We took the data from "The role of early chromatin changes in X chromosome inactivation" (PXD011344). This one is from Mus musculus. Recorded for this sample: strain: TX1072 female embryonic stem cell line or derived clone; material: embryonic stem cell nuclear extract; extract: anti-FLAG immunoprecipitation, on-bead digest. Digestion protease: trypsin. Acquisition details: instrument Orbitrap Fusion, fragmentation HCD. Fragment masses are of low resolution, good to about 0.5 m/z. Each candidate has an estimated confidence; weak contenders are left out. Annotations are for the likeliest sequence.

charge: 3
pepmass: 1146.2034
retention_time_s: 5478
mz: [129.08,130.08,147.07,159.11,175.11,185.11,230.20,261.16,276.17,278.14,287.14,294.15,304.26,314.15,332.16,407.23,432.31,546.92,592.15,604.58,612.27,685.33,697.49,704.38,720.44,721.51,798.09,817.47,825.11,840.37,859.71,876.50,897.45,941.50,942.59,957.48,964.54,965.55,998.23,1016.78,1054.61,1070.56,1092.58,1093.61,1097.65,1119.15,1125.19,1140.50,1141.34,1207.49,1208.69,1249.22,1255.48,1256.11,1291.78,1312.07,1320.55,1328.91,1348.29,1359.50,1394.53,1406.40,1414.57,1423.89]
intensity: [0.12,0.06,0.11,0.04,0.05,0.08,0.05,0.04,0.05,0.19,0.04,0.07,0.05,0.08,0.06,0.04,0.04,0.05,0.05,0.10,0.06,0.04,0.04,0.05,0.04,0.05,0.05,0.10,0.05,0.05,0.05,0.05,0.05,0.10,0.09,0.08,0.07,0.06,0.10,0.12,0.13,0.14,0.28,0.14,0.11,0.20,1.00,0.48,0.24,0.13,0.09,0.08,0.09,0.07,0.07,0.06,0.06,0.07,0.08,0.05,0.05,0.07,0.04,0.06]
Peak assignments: {"y1 +K": 147.07, "y2 +M": 278.14, "y8": 941.50, "y9 +E": 1070.56, "y10 +H": 1207.49, "y10++": 604.58, "y11 +I": 1320.55, "b2 +FR": 304.26, "b3 +C": 407.23, "b6 +PEA": 704.38, "b7 +L": 817.47, "b8 +F": 964.54, "b9 +Q": 1092.58, "b9++": 546.92, "y1-H2O": 129.08, "y2-NH3": 261.16, "b2-NH3": 287.14, "a2": 276.17, "b29+++ or y29+++": 1097.65, "prec-H2O+++": 1140.50, "b9 M+1": 1093.61, "y10 M+1": 1208.69}
ID: FRCPEALFQPSFLGM[Oxidation]ESCGIHETTFNSIMK (almost certain, 99%)
Mass error: +3.6 ppm | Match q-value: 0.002